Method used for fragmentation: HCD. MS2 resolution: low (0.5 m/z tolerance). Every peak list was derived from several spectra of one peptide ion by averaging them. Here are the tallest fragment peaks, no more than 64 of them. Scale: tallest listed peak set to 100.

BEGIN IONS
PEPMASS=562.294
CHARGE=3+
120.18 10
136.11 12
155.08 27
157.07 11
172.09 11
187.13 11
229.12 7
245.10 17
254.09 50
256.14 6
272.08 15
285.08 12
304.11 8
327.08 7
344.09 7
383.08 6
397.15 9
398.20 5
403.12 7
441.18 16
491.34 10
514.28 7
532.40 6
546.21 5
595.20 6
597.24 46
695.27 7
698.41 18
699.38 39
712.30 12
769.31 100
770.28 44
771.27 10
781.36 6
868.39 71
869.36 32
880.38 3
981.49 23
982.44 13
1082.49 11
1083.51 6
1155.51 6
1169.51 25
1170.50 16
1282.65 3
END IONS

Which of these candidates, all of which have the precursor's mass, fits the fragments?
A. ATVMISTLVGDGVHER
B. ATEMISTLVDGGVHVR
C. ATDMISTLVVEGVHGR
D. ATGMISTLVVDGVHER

ATVMISTLVGDGVHER, labeled A. Number of matched b and y ions: 13 for A, 2 for B, 2 for C and 4 for D.

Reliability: 0.99
Assignments: 155.08 = b2-H2O, 157.07 = y1-H2O, 254.09 = b3-H2O, 272.08 = b3, 304.11 = y2, 403.12 = b4, 441.18 = y3, 491.34 = y9(2+), 597.24 = y5, 695.27 = y6-NH3, 698.41 = y13-H2O(2+), 712.30 = y6, 769.31 = y7, 770.28 = y7 13C, 868.39 = y8, 869.36 = y8 13C, 981.49 = y9, 982.44 = y9 13C, 1082.49 = y10, 1083.51 = y10 13C, 1169.51 = y11, 1170.50 = y11 13C, 1282.65 = y12